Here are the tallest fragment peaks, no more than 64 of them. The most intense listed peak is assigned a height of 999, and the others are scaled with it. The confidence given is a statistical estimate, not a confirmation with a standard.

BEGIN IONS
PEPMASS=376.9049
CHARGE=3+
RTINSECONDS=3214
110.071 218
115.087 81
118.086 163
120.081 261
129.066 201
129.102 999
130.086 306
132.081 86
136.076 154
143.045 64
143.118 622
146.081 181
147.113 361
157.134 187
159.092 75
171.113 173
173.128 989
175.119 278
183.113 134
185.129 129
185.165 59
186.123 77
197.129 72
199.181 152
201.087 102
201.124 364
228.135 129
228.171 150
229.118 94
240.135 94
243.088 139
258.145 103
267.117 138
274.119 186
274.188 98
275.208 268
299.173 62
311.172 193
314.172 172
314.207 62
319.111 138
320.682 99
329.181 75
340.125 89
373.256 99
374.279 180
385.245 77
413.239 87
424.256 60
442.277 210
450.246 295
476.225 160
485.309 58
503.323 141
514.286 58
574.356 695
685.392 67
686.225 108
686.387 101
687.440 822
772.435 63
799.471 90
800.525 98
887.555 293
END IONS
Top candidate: AGISIIAEVKK
P(correct): 99%
Modified residues: none | Formula: C51H93N13O15 | Calculated mass: 1127.6914 Da | Error: +1.3 ppm | Bond coverage: 9 of 10 | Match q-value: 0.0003 | Protein match: Indole-3-glycerol phosphate synthase (trpC, A0A857DIX1) | Location: 70-80 | Precursor neutral mass: 1127.693 Da | Order not shown by the fragments: A1-G2
Peak annotations:
129.10 → y_1-18
687.44 → y_6
574.36 → y_5
147.11 → y_1
130.09 → y_1-17
887.56 → y_8
275.21 → y_2
129.07 → b_2
311.17 → b_4-18
374.28 → y_3
314.17 → internal IAE
503.32 → y_4
258.15 → internal GIS
800.53 → y_7
240.14 → internal GIS-18
413.24 → internal IAEV
385.25 → internal SIIA
329.18 → b_4
314.21 → internal ISI
424.26 → b_5-18
485.31 → y_4-18

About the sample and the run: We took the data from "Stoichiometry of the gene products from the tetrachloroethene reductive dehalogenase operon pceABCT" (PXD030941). Origin (species): Dehalobacter restrictus. Protease for the digest: trypsin. Instrument and fragmentation method: Orbitrap Exploris 480, HCD.